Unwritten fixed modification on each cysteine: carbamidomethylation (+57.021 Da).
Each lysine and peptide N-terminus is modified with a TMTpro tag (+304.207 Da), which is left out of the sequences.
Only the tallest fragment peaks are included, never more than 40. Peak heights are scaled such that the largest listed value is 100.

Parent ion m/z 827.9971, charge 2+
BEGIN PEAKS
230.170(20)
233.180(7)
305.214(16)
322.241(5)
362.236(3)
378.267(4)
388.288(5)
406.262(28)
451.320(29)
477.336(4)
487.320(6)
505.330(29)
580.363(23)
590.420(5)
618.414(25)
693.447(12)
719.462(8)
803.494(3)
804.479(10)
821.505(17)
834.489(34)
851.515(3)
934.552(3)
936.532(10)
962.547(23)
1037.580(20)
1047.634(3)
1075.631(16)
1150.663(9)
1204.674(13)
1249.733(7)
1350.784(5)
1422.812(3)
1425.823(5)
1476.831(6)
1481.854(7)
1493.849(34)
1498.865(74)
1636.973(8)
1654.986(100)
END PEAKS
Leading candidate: TVITDQIEK - 99%
Molecular formula: C61[13C]14H129N13[15N]4O23; Theoretical neutral mass: 1653.9798 Da; Precursor error: -0.1 ppm; Cleavages seen: 8 of 8; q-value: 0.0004; Source protein: Dystrophin-like (LOC103067867, A0A9F2R3D7); Protein positions: 552-560; Taxon: Python bivittatus; Measured neutral mass: 1653.980 Da; Residues whose order the peaks leave open: none
Matched peaks: 451.320 [y1] | 580.363 [y2] | 693.447 [y3] | 821.505 [y4] | 936.532 [y5] | 1037.580 [y6] | 1150.663 [y7] | 1249.733 [y8] | 406.262 [b1] | 505.330 [b2] | 618.414 [b3] | 719.462 [b4] | 834.489 [b5] | 962.547 [b6] | 1075.631 [b7] | 1204.674 [b8] | 803.494 [y4-H2O] | 804.479 [y4-NH3] | 487.320 [b2-H2O] | 378.267 [a1] | 477.336 [a2] | 590.420 [a3] | 934.552 [a6] | 1047.634 [a7] | 1654.986 [p] | 305.214 [intact tag]

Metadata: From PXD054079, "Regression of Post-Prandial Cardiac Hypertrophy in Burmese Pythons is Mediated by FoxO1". The sample under study is from Python bivittatus. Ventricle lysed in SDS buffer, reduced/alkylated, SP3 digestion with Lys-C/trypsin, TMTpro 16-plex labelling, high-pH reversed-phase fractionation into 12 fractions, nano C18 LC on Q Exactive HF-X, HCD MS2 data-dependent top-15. Sample conditions: material: heart ventricle tissue; mixed: pooled feeding timepoints (TMT multiplex). The protease here was trypsin. The mass spectrometer was Q Exactive HF-X. Charge deconvolution was applied to those fragments whose charge was readable.